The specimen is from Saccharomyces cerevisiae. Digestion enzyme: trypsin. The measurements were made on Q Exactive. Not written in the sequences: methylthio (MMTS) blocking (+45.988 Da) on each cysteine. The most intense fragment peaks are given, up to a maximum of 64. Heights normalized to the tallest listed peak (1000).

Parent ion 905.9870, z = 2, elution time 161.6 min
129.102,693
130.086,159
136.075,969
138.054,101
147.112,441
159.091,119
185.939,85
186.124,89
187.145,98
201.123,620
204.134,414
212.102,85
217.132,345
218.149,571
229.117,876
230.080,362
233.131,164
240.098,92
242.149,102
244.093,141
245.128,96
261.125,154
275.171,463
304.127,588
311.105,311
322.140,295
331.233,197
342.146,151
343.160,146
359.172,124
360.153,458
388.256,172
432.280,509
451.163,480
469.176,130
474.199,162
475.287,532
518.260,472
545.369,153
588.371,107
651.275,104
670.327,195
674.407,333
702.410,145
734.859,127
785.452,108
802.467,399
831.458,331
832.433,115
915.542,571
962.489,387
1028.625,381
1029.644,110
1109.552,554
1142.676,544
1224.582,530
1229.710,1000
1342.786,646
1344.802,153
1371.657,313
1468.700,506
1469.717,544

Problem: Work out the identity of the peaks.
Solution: 1229.71 y11 | 136.08 imm(Y) | 129.10 y1-H2O | 1342.79 y12 | 201.12 y2-NH3 | 304.13 b3-H2O | 915.54 y8 | 218.15 y2 | 1142.68 y10 | 432.28 y4 | 451.16 b4-H2O | 518.26 b5-CH4SO | 147.11 y1 | 802.47 y7 | 1028.63 y9 | 674.41 y6 | 311.11 internal YM[+15.9949] | 322.14 b3 | 331.23 y3 | 233.13 internal M[+15.9949]L-CO | 130.09 y1-NH3 | 261.13 internal M[+15.9949]L | 545.37 y5 | 469.18 b4 | 785.45 y7-NH3 | 651.28 b6-H2O | 242.15 internal LQ

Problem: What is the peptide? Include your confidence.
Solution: GTYM[+15.9949]LSNLLQELTIAK
Certainty: 0.99

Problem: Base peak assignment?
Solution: m/z 1229.710, ion y11, the last 11 residues (SNLLQELTIAK), charge 1+.

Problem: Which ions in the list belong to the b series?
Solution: b3 and b4.

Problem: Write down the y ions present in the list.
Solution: y1, y2, y3, y4, y5, y6, y7, y8, y9, y10, y11 and y12.